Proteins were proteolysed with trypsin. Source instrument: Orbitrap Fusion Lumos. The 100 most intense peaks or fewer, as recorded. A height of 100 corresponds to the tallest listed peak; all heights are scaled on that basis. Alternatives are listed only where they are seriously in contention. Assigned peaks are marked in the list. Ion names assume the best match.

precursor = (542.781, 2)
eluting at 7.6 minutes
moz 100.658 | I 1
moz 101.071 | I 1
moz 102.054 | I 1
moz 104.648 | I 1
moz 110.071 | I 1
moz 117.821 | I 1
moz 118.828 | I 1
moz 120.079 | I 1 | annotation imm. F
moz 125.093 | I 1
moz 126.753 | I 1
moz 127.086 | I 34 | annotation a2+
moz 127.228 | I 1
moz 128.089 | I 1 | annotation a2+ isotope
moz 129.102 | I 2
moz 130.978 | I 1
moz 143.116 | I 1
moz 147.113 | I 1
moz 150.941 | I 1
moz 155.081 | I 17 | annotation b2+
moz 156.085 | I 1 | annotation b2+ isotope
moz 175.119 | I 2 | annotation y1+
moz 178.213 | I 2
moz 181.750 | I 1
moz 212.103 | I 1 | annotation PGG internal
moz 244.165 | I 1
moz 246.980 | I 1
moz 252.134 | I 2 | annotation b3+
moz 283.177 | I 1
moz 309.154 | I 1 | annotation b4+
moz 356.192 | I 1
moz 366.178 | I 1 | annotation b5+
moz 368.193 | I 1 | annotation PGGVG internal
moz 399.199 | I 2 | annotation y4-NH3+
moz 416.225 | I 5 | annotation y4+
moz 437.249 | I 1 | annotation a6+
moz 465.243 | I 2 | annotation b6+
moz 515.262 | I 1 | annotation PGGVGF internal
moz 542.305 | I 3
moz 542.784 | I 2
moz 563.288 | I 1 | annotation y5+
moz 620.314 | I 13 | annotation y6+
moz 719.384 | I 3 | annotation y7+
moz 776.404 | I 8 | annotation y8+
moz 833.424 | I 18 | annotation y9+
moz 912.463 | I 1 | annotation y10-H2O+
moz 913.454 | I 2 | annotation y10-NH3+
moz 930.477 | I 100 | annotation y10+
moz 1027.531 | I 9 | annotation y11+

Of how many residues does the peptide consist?
Peptide length = 12 residues.

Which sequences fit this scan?
GPPGGVGFPGSR
Est. probability: 99%
Alternatives: none found

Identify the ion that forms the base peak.
m/z 930.477 is y10+: the last 10 residues (PGGVGFPGSR), charge 1+.

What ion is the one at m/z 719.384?
Ion: y7+. m/z: 719.384. Corresponds to the last 7 residues (VGFPGSR), charge 1+.

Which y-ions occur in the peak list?
y1, y4, y5, y6, y7, y8, y9, y10 and y11.

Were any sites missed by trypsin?
Missed sites: 0.